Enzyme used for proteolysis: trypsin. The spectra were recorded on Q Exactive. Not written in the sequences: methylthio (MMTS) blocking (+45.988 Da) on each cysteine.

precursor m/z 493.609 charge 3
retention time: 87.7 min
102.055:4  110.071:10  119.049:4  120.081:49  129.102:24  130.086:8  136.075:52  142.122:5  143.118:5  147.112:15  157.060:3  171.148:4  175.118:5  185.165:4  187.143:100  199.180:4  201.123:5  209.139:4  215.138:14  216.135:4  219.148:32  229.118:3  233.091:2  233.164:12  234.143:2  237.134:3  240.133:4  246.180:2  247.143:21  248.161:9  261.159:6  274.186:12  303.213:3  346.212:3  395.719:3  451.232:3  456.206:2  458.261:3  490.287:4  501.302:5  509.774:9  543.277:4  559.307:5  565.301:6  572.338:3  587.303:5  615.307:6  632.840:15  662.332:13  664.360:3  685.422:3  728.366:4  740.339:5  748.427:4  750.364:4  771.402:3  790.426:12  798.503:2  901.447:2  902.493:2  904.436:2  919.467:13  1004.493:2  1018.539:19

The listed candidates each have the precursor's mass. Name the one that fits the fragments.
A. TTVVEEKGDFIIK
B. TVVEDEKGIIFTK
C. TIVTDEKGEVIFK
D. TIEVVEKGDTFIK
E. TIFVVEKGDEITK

Option E, TIFVVEKGDEITK.

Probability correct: 99%
Marked peaks:
| m/z | ion |
|---|---|
| 187.143 | a2 |
| 120.081 | immonium F |
| 219.148 | FV-CO internal |
| 129.102 | y1-H2O |
| 247.143 | FV internal |
| 1018.539 | y9 |
| 632.840 | y11^2 |
| 147.112 | y1 |
| 215.138 | b2 |
| 662.332 | y6 |
| 919.467 | y8 |
| 790.426 | y7 |
| 233.164 | IF-CO internal |
| 248.161 | y2 |
| 509.774 | y9^2 |
| 130.086 | y1-NH3 |
| 261.159 | IF internal |
| 559.307 | y10^2 |
| 587.303 | y5-H2O |
| 201.123 | VE-CO internal |
| 102.055 | immonium E |
| 490.287 | y4 |
| 346.212 | FVV internal |
| 451.232 | y8-H2O^2 |
| 237.134 | y4-NH3^2 |
| 229.118 | VE internal |
| 395.719 | y7^2 |